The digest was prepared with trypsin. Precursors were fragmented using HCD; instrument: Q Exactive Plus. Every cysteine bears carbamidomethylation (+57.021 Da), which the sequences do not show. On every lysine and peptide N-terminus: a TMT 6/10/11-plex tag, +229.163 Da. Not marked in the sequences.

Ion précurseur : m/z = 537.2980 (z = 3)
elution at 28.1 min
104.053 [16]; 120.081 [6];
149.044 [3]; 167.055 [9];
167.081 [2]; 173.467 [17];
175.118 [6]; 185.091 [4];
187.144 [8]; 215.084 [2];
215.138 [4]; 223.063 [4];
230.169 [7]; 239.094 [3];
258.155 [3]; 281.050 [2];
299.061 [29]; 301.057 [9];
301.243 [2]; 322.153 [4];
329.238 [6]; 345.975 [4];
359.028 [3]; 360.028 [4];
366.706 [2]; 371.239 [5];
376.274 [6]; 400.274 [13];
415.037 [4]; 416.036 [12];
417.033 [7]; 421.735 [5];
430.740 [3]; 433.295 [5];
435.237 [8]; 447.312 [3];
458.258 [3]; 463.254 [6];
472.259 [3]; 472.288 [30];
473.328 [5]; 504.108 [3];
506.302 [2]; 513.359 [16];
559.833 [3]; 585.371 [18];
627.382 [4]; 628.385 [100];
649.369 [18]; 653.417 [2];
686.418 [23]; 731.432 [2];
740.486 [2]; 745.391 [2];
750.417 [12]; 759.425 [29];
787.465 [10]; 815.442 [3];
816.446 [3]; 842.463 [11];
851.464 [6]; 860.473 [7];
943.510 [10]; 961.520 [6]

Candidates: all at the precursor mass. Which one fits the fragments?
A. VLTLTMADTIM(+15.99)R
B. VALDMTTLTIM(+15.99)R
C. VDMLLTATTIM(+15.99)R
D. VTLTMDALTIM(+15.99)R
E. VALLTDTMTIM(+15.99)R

Answer: B
Matching the b and y ions to the spectrum gives 4 for A, 13 for B, 4 for C, 6 for D and 6 for E.

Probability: 0.99
Peak annotations: y1+ at 175.12; y2+ at 322.15; y3+ at 435.24; y5+ at 649.37; y6+ at 750.42; y7+ at 851.46; b1+ at 329.24; b2+ at 400.27; b3+ at 513.36; b4+ at 628.39; b5+ at 759.43; b6+ at 860.47; b7+ at 961.52; y2-CH4SO+ at 258.16; y3-CH4SO+ at 371.24; y4-CH4SO+ at 472.29; y5-CH4SO+ at 585.37; y6-CH4SO+ at 686.42; y6-H2O++ at 366.71; y7-CH4SO+ at 787.47; b6-H2O+ at 842.46; b7-H2O+ at 943.51; a1+ at 301.24; a5+ at 731.43; int(TL-CO) at 187.14; int(TL) at 215.14; M immonium at 104.05; intact tag at 230.17